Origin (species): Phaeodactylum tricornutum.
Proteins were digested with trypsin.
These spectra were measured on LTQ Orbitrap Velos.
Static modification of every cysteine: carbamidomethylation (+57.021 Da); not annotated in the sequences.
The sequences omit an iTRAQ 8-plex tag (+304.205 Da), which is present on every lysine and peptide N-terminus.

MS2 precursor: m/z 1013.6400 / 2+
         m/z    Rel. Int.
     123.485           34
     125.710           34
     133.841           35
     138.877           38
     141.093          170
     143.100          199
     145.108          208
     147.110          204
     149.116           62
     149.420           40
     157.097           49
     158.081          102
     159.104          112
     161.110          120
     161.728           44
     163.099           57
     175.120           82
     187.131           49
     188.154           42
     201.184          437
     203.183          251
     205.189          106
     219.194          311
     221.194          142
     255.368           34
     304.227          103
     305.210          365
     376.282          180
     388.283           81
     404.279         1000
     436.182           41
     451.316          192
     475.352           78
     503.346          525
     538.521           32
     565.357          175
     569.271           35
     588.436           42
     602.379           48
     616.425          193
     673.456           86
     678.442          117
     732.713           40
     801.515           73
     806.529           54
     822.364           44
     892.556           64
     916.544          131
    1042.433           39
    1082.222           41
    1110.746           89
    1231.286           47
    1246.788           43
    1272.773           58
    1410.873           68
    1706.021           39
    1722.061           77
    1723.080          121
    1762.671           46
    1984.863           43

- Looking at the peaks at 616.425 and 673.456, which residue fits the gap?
  The distance between the peaks is 57.031, which fits the residue mass of glycine (G), 57.021.

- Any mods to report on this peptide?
  Negative.

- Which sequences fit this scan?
  VVLGQDKLNK
Reliability: secure
Close rivals: -

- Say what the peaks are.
  305.210: cleaved tag
376.282: a1
404.279: b1
451.316: y1
475.352: a2
503.346: b2
565.357: y2
588.436: a3
616.425: b3
673.456: b4
678.442: y3
801.515: b5
916.544: b6
1110.746: y4
1410.873: y7

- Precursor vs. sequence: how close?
  The computed m/z is 1013.6430; the error is therefore -3.0 ppm.

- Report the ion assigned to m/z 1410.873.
  The signal at m/z 1410.873 corresponds to y7, namely the last 7 residues (GQDKLNK), charge 1+.

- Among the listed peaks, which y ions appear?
  y1, y2, y3, y4 and y7.